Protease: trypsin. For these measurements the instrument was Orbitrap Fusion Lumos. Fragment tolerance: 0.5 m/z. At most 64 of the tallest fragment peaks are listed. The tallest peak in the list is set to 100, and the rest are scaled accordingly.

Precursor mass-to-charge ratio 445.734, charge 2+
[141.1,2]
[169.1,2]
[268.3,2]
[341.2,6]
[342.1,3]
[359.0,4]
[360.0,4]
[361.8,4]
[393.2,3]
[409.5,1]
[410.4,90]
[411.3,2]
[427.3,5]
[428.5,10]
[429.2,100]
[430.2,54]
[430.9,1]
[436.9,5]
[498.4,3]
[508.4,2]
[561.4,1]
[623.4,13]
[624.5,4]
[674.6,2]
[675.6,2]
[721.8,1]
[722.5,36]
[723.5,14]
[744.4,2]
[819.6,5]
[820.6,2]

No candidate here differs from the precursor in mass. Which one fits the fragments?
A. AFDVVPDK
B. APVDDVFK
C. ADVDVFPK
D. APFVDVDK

Answer: B

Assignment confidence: 99%
Marked peaks:
  393.2 y3 +VFK
  508.4 y4 +D
  623.4 y5 +D
  722.5 y6 +V
  361.8 y6 2+
  819.6 y7 +P
  410.4 y7 2+
  169.1 b2 +AP
  268.3 b3 +V
  498.4 b5 +DD
  744.4 b7 +VF
  436.9 p-H2O 2+
  624.5 y5 13C
  723.5 y6 13C
  820.6 y7 13C